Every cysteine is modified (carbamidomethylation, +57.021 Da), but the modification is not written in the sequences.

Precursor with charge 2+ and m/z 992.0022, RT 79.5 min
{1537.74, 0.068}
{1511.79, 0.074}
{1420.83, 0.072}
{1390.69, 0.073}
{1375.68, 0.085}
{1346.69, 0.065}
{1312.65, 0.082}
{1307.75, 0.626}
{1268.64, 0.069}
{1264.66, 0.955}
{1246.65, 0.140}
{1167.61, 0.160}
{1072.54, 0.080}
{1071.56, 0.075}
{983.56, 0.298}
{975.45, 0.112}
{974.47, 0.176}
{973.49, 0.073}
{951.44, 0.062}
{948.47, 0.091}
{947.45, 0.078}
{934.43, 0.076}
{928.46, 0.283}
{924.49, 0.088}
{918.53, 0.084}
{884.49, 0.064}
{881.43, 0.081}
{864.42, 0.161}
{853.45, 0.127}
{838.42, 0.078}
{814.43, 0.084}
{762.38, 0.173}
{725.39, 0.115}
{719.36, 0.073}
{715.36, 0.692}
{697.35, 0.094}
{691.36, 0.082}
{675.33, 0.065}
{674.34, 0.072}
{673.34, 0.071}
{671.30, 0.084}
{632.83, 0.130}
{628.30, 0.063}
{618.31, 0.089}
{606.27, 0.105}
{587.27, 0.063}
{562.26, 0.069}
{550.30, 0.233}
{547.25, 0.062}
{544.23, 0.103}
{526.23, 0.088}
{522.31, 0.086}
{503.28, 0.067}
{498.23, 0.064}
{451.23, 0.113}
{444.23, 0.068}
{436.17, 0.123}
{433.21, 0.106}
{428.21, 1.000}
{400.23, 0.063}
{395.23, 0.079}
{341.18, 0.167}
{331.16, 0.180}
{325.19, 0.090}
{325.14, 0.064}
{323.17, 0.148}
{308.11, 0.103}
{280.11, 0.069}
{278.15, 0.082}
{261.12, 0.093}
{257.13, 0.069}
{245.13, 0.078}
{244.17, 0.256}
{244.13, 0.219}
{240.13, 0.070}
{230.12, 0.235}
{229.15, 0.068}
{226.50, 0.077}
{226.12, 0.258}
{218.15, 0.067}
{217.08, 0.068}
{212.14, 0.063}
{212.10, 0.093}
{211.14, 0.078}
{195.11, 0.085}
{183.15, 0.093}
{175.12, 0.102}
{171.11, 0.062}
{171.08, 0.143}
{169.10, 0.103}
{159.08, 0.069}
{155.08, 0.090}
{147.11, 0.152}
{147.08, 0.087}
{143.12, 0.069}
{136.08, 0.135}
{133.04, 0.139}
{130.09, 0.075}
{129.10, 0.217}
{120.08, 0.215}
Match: LGICFQPPQQVPN[Deamidated]GDLAK (99%)
Mods: deamidation on N13 | Molecular formula: C88H139N23O27S | Calculated mass: 1981.9931 Da | Matched intensity: 35% | Measured neutral mass: 1981.990 Da | Order not shown by the fragments: L1-G2, I3-C4, F5-Q6, P8-Q10, D15-L16
Peak identities:
* 120.08 = imm F
* 129.10 = y1-H2O
* 130.09 = y1-NH3
* 133.04 = imm C(cam)
* 143.12 = a2
* 147.11 = y1
* 171.11 = b2
* 218.15 = y2
* 323.17 = internal QPP
* 325.19 = internal QVP
* 436.17 = internal CFQ
* 444.23 = b4
* 451.23 = internal QPPQ
* 503.28 = y5
* 550.30 = internal PPQQV
* 618.31 = y6
* 632.83 = y12^2
* 691.36 = a6
* 697.35 = y7-H2O
* 715.36 = y7
* 719.36 = b6
* 814.43 = y8
* 924.49 = y9-H2O
* 1167.61 = y11
* 1246.65 = y12-H2O
* 1264.66 = y12
* 1268.64 = b11
* 1375.68 = y13-NH3
* 1537.74 = b14

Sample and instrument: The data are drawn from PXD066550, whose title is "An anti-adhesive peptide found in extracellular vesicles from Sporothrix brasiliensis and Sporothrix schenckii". The origin of the sample is Sporothrix sp. Peptides were generated by digestion with trypsin. MS/MS on Orbitrap Exploris 480, fragmentation by HCD.